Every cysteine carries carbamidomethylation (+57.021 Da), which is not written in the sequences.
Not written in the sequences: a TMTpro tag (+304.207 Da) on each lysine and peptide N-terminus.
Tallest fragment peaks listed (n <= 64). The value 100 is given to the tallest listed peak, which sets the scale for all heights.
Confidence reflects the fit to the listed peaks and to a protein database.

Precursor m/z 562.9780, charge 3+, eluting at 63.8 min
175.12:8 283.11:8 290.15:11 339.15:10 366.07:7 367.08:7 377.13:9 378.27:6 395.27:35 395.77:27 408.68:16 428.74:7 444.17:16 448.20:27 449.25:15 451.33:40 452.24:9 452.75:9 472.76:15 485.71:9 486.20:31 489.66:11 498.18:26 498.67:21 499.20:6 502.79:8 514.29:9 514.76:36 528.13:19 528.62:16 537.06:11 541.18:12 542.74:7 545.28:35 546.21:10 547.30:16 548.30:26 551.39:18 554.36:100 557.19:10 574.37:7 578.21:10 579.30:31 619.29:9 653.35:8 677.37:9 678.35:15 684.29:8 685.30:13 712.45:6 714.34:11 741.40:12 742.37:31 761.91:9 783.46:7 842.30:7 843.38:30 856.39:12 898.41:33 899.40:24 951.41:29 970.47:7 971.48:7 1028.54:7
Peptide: EEGYDPLQK, probability 95%
Elemental formula: C63[13C]14H121N13[15N]4O24
Mass error: +0.0 ppm
Share of listed intensity explained: 27%
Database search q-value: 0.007
Organism: Streptomyces formicae
Observed mass: 1685.912 Da
Order not shown by the fragments: E1-Y4
Identified fragments: 290.15 y2(2+), 395.27 y4(2+), 451.33 y1, 452.24 y1 13C, 452.75 y5(2+), 498.18 b6(2+), 545.28 b2-H2O, 546.21 b2-H2O 13C, 557.19 parent-H2O(3+), 579.30 y2, 783.46 b4, 898.41 b5, 899.40 b5 13C

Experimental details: Origin (species): Streptomyces formicae. Sample conditions: material: whole-cell biomass; medium: SFM agar; time: 5 days growth. For digestion, trypsin was used. Measured on Orbitrap Eclipse (CID). Fragment m/z values are accurate only to about 0.5.